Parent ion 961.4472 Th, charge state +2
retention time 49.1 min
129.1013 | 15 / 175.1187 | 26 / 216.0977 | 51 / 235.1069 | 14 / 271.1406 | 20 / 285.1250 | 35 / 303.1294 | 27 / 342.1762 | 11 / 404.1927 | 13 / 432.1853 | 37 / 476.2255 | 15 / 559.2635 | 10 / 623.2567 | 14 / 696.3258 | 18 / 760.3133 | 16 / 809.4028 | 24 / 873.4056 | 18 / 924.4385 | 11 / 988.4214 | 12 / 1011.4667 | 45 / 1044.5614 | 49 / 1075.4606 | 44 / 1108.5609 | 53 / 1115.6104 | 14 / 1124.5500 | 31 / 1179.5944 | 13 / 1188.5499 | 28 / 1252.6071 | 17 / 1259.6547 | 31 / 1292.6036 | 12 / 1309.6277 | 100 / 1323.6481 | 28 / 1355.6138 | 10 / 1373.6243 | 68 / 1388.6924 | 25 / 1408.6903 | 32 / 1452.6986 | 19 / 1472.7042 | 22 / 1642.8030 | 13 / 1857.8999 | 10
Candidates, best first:
#1 SQSFVGQISDLHM[+15.9949]WDR, 0.99
PTMs: oxidation on M13
Calculated mass: 1920.8788 Da
Mass error: +0.5 ppm
Explained intensity: 68%
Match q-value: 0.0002
Protein match: Pentraxin family member (EOD39_13705, A0A662YMV0)
Residues: 167-182
Peak identities: y1 at 175.1187, b2 at 216.0977, int(SF) at 235.1069, b3-18 at 285.1250, b3 at 303.1294, b4-18 at 432.1853, y3 at 476.2255, y4-64 at 559.2635, y4 at 623.2567, y5 at 760.3133, y6-64 at 809.4028, y6 at 873.4056, y7 at 988.4214, y8-64 at 1011.4667, y8 at 1075.4606, y9-64 at 1124.5500, y9 at 1188.5499, y10-64 at 1252.6071, y11-64 at 1309.6277, y11-18 at 1355.6138, y11 at 1373.6243, y12-64 at 1408.6903, y12 at 1472.7042, y14-64 at 1642.8030

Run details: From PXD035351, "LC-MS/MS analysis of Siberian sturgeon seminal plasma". Sample organism: Acipenser baerii. For digestion, trypsin was used. MS used: Orbitrap Exploris 480.